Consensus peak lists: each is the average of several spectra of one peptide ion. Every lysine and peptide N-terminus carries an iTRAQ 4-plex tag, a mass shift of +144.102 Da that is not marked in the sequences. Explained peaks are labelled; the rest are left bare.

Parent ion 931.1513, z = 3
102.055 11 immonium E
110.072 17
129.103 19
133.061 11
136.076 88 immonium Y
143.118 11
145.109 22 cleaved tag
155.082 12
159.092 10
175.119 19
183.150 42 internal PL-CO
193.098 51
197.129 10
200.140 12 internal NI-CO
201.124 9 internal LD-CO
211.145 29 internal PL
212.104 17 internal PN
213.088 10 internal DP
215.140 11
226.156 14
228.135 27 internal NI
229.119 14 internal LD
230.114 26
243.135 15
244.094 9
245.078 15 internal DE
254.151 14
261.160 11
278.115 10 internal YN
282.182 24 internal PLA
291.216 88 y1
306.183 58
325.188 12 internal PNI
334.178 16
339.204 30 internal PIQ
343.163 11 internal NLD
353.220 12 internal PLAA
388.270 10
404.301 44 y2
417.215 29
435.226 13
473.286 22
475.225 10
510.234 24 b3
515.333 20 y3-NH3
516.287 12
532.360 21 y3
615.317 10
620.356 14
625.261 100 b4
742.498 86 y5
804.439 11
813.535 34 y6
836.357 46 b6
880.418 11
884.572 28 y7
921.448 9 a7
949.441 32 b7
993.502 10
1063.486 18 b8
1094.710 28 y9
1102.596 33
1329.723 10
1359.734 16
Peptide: SYDDPNINLDEYNPLAAPIQIK (prob. 0.99)
Modifications: only the fixed ones; Molecular formula: C120[13C]6H195N29[15N]2O40; Monoisotopic mass: 2790.4320 Da; Backbone bonds with an ion: 12 of 21

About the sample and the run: The sample derives from Plasmodium falciparum. Peptides were fragmented with HCD.